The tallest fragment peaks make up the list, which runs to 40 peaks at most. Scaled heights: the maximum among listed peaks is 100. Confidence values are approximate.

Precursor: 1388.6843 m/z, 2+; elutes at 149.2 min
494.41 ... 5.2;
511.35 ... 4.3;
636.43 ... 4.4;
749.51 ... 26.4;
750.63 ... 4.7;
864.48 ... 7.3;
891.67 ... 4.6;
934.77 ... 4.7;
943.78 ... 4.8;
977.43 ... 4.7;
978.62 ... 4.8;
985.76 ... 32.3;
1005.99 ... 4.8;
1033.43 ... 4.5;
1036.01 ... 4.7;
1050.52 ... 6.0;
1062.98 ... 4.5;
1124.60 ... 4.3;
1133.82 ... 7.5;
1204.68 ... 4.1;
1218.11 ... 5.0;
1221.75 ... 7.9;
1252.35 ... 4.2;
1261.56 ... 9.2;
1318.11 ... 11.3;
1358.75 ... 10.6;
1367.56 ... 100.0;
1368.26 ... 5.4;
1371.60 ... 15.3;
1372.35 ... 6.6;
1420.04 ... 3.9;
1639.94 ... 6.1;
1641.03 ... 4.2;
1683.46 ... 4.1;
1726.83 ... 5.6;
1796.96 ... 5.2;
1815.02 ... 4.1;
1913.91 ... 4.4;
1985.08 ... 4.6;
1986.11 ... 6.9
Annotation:
mz,ion
494.41,y4+
511.35,b4-H2O+
636.43,y6+
749.51,y7+
750.63,y7+ isotope
864.48,y8+
985.76,y18++
1033.43,b8-NH3+
1050.52,b8+
1124.60,y20++
1261.56,y22++
1318.11,y23++
1639.94,y15+
1641.03,y15+ isotope
1726.83,y16+
1796.96,b15-NH3+
Rank 1: (+43.01)-VISWYDNESGYSNRVVDLAAYIAK 85%
Mods: carbamylation on the N-terminus | Precursor error: +1.3 ppm | Intensity explained: 38% | Bond coverage: 10 of 23 | From protein: Glyceraldehyde-3-phosphate dehydrogenase 1 (gapA, P09124) | Protein's organism: Bacillus subtilis | Neutral mass: 2775.354 Da

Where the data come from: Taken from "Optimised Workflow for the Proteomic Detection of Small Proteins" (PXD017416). Sampled organism(s): Bacillus subtilis subsp. subtilis str. 168. Conditions of this sample: strain: 168 trp+; material: cells; extract: Lys-C digest; method: LTQ Orbitrap Elite, CID. Peptides were fragmented with CID. Fragment masses are of low resolution, good to about 0.5 m/z.